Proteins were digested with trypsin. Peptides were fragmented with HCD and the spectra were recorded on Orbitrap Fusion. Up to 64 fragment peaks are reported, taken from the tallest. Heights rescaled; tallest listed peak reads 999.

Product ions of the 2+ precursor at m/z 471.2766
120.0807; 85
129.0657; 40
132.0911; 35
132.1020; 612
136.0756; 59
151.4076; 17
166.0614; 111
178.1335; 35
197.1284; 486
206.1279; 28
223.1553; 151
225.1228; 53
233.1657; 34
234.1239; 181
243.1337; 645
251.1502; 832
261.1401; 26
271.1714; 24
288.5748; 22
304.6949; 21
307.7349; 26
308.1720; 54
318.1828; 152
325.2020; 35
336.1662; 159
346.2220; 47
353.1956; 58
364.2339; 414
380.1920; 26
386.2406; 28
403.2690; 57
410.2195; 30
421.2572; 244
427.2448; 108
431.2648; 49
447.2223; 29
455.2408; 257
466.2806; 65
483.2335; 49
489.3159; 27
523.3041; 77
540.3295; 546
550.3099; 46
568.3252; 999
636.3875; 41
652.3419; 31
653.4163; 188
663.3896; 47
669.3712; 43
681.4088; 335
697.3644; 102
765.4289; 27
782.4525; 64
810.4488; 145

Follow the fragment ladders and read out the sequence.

With m/z 471.2766 and charge 2+, the precursor has a neutral mass of 940.539 Da.

With a proton (1.007) as the starting point, the b ladder from the N-terminus reads:
b2 251.1502: +250.1429 = possibly H + L/I
b3 364.2339: +113.0837 = L/I
b4 421.2572: +57.0233 = G
b5 568.3252: +147.0680 = F
b6 681.4088: +113.0836 = L/I
b7 810.4488: +129.0400 = E
What is left from the last b ion to MH+ less water: 113.09 = L/I

Combined: [250.1429 Da]LGFLEL. These steps give only the mass of each gap. Read L as L or I.

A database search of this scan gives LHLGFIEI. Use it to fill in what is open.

250.1429 = LH (calculated 250.143)
Peptide mass: 940.538 Da (calculated).

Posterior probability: 99%
Matched peaks: y1 +I (132.1020), b2 +LH (251.1502), b3 +L (364.2339), b4 +G (421.2572), b5 +F (568.3252), b6 +I (681.4088), b7 +E (810.4488), y2-H2O (243.1337), b3-H2O (346.2220), b5-H2O (550.3099), a2 (223.1553), a5 (540.3295), a6 (653.4163), a7 (782.4525), internal-HLG (308.1720), internal-LGF (318.1828), internal-LGFI (431.2648), internal-GFIE (447.2223), internal-HLGF (455.2408), immonium F (120.0807)